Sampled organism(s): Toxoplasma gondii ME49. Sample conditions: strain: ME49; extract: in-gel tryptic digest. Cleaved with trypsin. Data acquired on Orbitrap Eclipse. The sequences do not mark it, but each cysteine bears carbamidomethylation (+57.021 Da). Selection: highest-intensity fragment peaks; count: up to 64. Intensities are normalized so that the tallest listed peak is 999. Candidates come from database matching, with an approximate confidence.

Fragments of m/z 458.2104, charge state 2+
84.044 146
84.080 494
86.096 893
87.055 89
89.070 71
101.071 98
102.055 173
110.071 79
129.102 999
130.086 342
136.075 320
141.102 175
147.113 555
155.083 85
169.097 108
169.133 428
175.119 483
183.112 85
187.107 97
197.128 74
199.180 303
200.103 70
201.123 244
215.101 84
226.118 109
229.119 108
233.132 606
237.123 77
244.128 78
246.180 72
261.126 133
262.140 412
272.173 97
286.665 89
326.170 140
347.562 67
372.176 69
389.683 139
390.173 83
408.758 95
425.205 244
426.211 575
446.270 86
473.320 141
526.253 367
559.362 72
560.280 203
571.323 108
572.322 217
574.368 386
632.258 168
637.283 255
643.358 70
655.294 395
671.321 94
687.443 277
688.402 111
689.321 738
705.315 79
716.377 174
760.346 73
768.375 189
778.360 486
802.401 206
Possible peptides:
* M[+15.9949]LETYDK (very strong)
Chemical formula: C39H62N8O15S; Error: +0.8 ppm; Bond coverage: 6 of 6; Species: Toxoplasma gondii; Precursor neutral mass: 914.406 Da
Peaks accounted for: 84.044 is Imm-E-H2O, 84.080 is Imm-K-NH3, 86.096 is Imm-L/I, 102.055 is Imm-E, 129.102 is y1-H2O, 130.086 is y1-NH3, 136.075 is Imm-Y, 147.113 is y1, 197.128 is b2-CH4SO, 233.132 is a2, 244.128 is y2-H2O, 261.126 is b2, 262.140 is y2, 326.170 is b3-CH4SO, 390.173 is b3, 425.205 is y3, 426.211 is precursor-CH4SO++, 526.253 is y4, 637.283 is y5-H2O, 655.294 is y5, 705.315 is b6-CH4SO, 768.375 is y6